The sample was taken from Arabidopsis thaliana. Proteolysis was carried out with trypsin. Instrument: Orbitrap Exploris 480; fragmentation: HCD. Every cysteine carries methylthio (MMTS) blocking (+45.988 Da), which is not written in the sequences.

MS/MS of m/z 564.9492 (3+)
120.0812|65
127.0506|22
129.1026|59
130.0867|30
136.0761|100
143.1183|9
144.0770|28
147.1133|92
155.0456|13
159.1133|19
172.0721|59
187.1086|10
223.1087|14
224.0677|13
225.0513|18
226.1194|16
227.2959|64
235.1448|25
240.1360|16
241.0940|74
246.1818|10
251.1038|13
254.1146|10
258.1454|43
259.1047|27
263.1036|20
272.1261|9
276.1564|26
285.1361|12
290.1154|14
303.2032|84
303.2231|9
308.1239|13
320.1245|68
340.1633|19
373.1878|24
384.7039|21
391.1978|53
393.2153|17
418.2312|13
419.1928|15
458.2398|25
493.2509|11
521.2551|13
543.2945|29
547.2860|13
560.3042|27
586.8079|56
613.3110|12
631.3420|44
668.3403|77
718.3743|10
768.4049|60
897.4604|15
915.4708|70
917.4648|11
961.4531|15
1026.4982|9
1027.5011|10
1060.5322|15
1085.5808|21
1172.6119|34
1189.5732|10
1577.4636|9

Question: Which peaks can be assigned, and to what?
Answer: 147.1133 is y1; 276.1564 is y2; 560.3042 is y5; 631.3420 is y6; 768.4049 is y7; 384.7039 is y7++; 915.4708 is y8; 458.2398 is y8++; 1085.5808 is y10; 543.2945 is y10++; 1172.6119 is y11; 586.8079 is y11++; 668.3403 is y12++; 172.0721 is b2; 259.1047 is b3; 129.1026 is y1-H2O; 130.0867 is y1-NH3; 258.1454 is y2-H2O; 897.4604 is y8-H2O; 155.0456 is b2-NH3; 241.0940 is b3-H2O; 340.1633 is b4-H2O; 144.0770 is a2; 159.1133 is internal-SV-CO; 187.1086 is internal-SV; 223.1087 is internal-YS-CO; 251.1038 is internal-YS; 285.1361 is internal-FH; 290.1154 is internal-YSG-H2O; 308.1239 is internal-YSG; 120.0812 is imm. F; 136.0761 is imm. Y

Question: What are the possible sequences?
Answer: NGSVYSGIFHAANVEK (0.99)

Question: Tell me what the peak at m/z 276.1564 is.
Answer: m/z 276.1564 is assigned as y2, that is, the last 2 residues (EK), charge 1+.